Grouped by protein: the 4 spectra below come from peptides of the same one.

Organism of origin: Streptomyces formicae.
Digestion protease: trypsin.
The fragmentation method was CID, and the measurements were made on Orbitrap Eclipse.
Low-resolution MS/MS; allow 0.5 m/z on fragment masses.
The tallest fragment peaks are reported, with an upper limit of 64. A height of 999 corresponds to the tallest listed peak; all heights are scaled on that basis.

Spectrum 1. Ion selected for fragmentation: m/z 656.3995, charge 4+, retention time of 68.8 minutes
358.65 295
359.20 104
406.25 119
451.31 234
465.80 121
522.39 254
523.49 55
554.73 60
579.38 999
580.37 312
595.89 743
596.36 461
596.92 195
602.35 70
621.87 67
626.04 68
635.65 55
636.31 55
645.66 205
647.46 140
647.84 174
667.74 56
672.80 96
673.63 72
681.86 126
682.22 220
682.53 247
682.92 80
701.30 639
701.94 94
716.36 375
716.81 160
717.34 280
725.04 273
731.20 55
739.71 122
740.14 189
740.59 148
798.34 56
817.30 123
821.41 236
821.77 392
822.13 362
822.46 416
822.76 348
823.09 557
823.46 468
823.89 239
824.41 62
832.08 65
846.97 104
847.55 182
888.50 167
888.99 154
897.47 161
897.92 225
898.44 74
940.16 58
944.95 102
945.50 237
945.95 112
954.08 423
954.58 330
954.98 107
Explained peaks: 451.31 = y1 +K[TMTpro]; 522.39 = y2 +A; 579.38 = y3 +G; 716.36 = y4 +H; 465.80 = y6(2+) +TL; 716.81 = y10(2+); 406.25 = b1 +[TMTpro]-T; 602.35 = b3 +PV; 595.89 = b6(2+) +VGK[TMTpro]; 846.97 = b10(2+); 897.47 = b11(2+) +T; 954.08 = b12(2+) +L; 888.50 = b11-18(2+); 523.49 = y2 13C; 580.37 = y3 13C
Likeliest peptide: [TMTpro]-TPVVGK[TMTpro]PLYETLHGAK[TMTpro] (almost certain)

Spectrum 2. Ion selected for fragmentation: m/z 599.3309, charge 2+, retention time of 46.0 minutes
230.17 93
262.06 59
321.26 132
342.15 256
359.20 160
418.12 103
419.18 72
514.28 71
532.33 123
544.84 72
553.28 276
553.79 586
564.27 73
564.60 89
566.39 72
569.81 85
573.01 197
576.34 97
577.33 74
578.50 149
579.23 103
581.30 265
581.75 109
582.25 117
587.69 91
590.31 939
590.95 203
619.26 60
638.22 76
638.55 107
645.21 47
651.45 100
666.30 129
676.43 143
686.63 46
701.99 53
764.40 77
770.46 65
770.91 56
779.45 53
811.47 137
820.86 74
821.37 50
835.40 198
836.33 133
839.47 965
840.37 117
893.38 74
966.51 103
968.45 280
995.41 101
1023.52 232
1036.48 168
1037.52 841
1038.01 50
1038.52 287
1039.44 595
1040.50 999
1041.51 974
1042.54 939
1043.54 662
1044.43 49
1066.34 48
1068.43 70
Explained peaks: 262.06 = y2 +SR; 359.20 = y3 +P; 579.23 = y5 +GY; 666.30 = y6 +S; 779.45 = y7 +L; 532.33 = b3 +[TMTpro]-GGL; 619.26 = b4 +S; 676.43 = b5 +G; 839.47 = b6 +Y; 1023.52 = b8 +PS; 342.15 = y3-17; 514.28 = b3-18; 821.37 = b6-18; 811.47 = a6; 590.31 = precursor-18(2+); 840.37 = b6 13C
Likeliest peptide: [TMTpro]-GGLSGYPSR (almost certain)

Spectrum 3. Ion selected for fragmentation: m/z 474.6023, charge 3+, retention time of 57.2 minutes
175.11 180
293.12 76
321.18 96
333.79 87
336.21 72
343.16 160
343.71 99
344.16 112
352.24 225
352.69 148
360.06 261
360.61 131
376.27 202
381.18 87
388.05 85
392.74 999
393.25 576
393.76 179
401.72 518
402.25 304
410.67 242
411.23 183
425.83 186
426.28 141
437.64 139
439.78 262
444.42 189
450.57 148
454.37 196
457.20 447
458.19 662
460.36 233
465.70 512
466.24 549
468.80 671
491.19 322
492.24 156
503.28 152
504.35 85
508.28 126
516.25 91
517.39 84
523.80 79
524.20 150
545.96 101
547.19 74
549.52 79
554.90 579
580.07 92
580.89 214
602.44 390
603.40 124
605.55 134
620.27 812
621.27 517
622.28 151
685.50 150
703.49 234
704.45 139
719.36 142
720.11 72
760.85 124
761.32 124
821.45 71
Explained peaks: 175.11 = y1 +R; 491.19 = y4 +DNS; 620.27 = y5 +E; 719.36 = y6 +V; 410.67 = y7(2+) +T; 460.36 = y8(2+) +V; 503.28 = b2 +[TMTpro]-VV; 602.44 = b3 +V; 703.49 = b4 +T; 401.72 = b5(2+) +V; 466.24 = b6(2+) +E; 523.80 = b7(2+) +D; 580.89 = b8(2+) +N; 685.50 = b4-18; 392.74 = b5-18(2+); 376.27 = y3 or a1; 468.80 = precursor-18(3+); 603.40 = b3 13C; 704.45 = b4 13C
Likeliest peptide: [TMTpro]-VVVTVEDNSR (almost certain)

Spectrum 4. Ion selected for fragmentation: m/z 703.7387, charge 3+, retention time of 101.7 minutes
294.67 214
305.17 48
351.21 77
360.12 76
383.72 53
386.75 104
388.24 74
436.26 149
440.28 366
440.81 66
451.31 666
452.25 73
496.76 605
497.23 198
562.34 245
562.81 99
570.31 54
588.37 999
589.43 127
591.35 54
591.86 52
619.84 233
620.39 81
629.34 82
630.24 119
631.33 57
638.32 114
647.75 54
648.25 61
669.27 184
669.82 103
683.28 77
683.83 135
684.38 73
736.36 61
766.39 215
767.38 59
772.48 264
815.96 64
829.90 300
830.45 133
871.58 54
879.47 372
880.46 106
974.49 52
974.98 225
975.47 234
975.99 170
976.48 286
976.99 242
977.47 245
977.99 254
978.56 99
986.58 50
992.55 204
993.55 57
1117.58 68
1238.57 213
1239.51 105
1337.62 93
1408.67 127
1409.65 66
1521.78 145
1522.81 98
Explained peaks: 451.31 = y1 +K[TMTpro]; 588.37 = y2 +H; 294.67 = y2(2+); 351.21 = y3(2+) +L; 772.48 = y4 +A; 386.75 = y4(2+); 871.58 = y5 +V; 436.26 = y5(2+); 986.58 = y6 +D; 1117.58 = y7 +M; 736.36 = y10(2+) +QLL; 638.32 = b3 +[TMTpro]-AFD; 766.39 = b4 +Q; 383.72 = b4(2+); 879.47 = b5 +L; 440.28 = b5(2+); 992.55 = b6 +L; 496.76 = b6(2+); 562.34 = b7(2+) +M; 1238.57 = b8 +D; 619.84 = b8(2+); 1337.62 = b9 +V; 669.27 = b9(2+); 1408.67 = b10 +A; 1521.78 = b11 +L; 829.90 = b12(2+) +H; 570.31 = y2-18; 974.49 = b6-18; 452.25 = y1 13C; 589.43 = y2 13C; 767.38 = b4 13C; 880.46 = b5 13C; 993.55 = b6 13C; 1239.51 = b8 13C; 1409.65 = b10 13C; 1522.81 = b11 13C
Likeliest peptide: [TMTpro]-AFDQLLMDVALHK[TMTpro] (almost certain)

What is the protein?
1-deoxy-D-xylulose-5-phosphate synthase (dxs, A0A291QIA1).

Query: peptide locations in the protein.
GGLSGYPSR (94-102), TPVVGKPLYETLHGAK (212-227), AFDQLLMDVALHK (395-407), VVVTVEDNSR (553-562).

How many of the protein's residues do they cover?
covered=48; length=643 residues; coverage=7%